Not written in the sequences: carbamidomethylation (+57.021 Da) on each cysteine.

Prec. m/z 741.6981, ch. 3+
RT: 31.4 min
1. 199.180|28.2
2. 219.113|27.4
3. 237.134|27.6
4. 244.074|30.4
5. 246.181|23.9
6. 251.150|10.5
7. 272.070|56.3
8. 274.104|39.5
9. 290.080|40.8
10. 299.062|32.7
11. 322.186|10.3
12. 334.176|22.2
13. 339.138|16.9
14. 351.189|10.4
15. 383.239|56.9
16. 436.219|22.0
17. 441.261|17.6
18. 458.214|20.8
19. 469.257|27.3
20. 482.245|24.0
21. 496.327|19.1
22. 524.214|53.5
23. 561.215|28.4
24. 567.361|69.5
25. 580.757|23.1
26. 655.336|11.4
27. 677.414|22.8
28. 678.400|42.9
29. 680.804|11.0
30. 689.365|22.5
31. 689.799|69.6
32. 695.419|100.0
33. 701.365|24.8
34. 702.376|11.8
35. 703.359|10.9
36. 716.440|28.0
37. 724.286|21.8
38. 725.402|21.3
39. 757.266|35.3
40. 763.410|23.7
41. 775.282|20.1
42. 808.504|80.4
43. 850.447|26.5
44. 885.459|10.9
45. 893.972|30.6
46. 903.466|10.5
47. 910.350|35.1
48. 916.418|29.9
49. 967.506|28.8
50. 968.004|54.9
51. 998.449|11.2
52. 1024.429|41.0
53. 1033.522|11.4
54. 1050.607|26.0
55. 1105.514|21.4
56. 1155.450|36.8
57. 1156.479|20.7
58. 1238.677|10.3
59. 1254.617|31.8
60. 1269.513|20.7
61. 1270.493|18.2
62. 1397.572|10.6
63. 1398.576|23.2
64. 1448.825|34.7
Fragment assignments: 246.18 [y2] | 383.24 [y3] | 496.33 [y4] | 567.36 [y5] | 695.42 [y6] | 808.50 [y7] | 1050.61 [y9] | 1238.68 [y11] | 893.97 [y16^2] | 967.51 [y17^2] | 290.08 [b2] | 775.28 [b6] | 885.46 [y16-17^2] | 272.07 [b2-18] | 757.27 [b6-18] | 1024.43 [b9-18] | 1269.51 [b11-18] | 1270.49 [b11-17] | 1397.57 [b12-18] | 237.13 [int. HV] | 251.15 [int. LH] | 322.19 [int. ALH] | 339.14 [int. SNH] | 968.00 [y17^2 M+1]
Proposed peptide: ECFSNHPLGMNQLQALHVK - 0.99
Modified residues: only the fixed ones | Chemical formula: C96H151N29O28S2 | Bonds covered: 11 of 18 | From protein: LETM1 domain-containing protein 1 (LETMD1, Q6P1Q0) | Location: 237-255 | Precursor neutral mass: 2222.072 Da | Order not fixed by the main ion series: E1-C2, S4-H6, P7-L8, G9-M10, N11-Q12, V18-K19

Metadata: Sample origin: Homo sapiens. Conditions of this sample: run type: fraction series; strain: Hep3B; material: cells; health: hepatocellular carcinoma; method: Q Exactive, data-dependent LC-MS/MS; fraction: fraction 12. Fragmented using HCD.